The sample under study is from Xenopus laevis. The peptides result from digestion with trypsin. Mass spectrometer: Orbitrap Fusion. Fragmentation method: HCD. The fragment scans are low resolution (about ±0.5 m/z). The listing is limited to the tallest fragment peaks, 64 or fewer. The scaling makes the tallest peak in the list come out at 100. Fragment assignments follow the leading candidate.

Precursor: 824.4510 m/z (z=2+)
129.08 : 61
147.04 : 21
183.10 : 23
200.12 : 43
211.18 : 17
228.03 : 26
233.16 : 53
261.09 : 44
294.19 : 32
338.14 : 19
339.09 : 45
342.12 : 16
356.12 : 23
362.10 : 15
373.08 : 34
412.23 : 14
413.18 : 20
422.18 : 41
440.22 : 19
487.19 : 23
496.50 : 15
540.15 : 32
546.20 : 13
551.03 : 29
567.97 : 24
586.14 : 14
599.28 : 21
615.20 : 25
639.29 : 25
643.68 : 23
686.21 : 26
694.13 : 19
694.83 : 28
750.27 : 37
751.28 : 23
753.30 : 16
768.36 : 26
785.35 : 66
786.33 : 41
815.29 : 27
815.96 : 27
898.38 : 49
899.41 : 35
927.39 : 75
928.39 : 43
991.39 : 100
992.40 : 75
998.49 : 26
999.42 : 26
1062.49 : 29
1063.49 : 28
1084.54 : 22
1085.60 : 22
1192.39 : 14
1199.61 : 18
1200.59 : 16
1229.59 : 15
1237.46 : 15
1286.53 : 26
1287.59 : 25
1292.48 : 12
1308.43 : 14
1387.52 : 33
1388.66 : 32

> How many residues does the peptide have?
Its length is 15 residues.

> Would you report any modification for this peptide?
No reportable modification.

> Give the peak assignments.
y1	147.04
y3	373.08
y4	487.19
y5	615.20
y7	785.35
y8	898.38
y10	1084.54
y11	1199.61
y12	1286.53
y12^2	643.68
y13	1387.52
b2	261.09
b3	362.10
b7	750.27
y1-18	129.08
y3-17	356.12
b5-18	546.20
a2	233.16
precursor-18^2	815.29
b7+i	751.28
y7+i	786.33
y8+i	899.41
y11+i	1200.59
y12+i	1287.59
y13+i	1388.66

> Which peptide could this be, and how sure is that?
* LFTSDSVIGLKNPEK - secure